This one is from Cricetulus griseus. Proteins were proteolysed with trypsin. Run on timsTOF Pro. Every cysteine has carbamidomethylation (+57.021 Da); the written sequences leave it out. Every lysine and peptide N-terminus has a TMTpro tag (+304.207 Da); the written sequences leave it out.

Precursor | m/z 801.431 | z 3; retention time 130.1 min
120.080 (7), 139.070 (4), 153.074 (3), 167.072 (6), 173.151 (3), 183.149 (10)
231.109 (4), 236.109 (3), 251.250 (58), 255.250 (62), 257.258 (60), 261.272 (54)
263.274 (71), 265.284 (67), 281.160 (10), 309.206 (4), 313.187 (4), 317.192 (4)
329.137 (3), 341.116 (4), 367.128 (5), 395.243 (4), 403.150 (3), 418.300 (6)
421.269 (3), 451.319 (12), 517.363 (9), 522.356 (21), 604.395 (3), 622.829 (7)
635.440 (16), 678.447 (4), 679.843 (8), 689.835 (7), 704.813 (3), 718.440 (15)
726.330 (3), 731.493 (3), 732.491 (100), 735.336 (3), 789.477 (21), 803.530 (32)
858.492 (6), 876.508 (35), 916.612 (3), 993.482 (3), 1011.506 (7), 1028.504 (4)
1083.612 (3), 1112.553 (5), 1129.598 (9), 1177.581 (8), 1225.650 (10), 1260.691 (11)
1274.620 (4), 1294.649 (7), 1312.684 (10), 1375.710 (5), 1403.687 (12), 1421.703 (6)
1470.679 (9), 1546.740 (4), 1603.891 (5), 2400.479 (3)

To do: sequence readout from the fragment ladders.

The precursor sits at m/z 801.431 with charge 3+, so the neutral mass is 2401.271 Da.

The y series is read from the C-terminus and starts from water plus a proton (19.018):
y1 451.319: +432.301 = K(+304.21)
y2 522.356: +71.037 = A
y3 635.440: +113.084 = L/I
y4 732.491: +97.051 = P
y5 803.530: +71.039 = A
Spacing between the final y ion and MH+: 1598.75 = an unread stretch

Starting from a proton (1.007), the b series reads from the N-terminus:
b1 418.300: +417.293 = L/I with the terminal +304.21
b2 517.363: +99.063 = V
b3 604.395: +87.032 = S
b4 718.440: +114.045 = N
b5 789.477: +71.037 = A
b6 876.508: +87.031 = S

Between the cleavages of b 876.508 and y 803.530, by the precursor mass: 723.25 = an unread stretch

So far the sequence reads LVSNAS{723.25}APLAK, with masses in place of the unread parts. Read L as L or I.

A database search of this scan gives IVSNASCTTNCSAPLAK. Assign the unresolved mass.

C[Carbamidomethyl]TTNC[Carbamidomethyl]S accounts for the 723.25 gap (calc. 723.232).
Total: 2401.259 Da calculated, 2401.271 Da from the precursor.

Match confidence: high, 99%
Fragment matches: 732.491 y4 | 876.508 b6 | 803.530 y5 | 789.477 b5 | 522.356 y2 | 635.440 y3 | 718.440 b4 | 451.319 y1 | 517.363 b2 | 418.300 b1 | 858.492 b6-H2O | 604.395 b3